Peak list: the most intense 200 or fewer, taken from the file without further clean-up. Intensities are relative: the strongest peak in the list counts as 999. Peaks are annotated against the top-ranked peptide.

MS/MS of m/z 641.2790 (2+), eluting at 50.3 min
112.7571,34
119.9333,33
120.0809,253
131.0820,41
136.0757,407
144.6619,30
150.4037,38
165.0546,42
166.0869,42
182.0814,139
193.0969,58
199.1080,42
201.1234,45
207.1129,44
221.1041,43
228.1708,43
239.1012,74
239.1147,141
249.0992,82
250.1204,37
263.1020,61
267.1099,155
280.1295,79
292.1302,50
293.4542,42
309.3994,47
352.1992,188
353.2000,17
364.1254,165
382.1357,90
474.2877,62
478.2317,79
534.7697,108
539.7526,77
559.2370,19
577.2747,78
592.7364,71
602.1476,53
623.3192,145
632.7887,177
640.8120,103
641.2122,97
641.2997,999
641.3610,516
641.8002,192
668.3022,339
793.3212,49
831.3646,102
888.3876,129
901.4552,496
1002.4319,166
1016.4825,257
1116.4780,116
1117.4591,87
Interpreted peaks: 120.08: imm(F); 136.08: imm(Y); 166.09: y1; 201.12: internal IS; 221.10: b2-H2O; 239.11: b2; 263.10: y2-NH3; 280.13: y2; 352.20: b3; 353.20: b3 isotope; 668.30: b6; 831.36: b7; 888.39: b8; 1002.43: b9; 1116.48: b10
Putative IDs: {"THISNDYGNNF": "confident, 99%"}
Mods: none | Elemental formula: C55H76N16O20 | Calculated mass: 1280.5422 Da | Precursor mass error: +1.0 ppm | Share of listed intensity explained: 30% | Bond coverage: 7 of 10 | From protein: Zinc finger protein 765 (ZNF765, Q7L2R6) | Location: 186-196 | Observed mass: 1280.543 Da | Order taken from the database: T1-H2, S4-D6

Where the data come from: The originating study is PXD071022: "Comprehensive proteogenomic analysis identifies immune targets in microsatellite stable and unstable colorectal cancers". The biological material was derived from Homo sapiens. Experimental condition: material: primary tumor tissue (colon); clinical group: colorectal adenocarcinoma; extract: HLA class I peptides (W6/32 immunoprecipitation). The spectra come from peptides that were not subjected to protease digestion. Instrument: Orbitrap Ascend.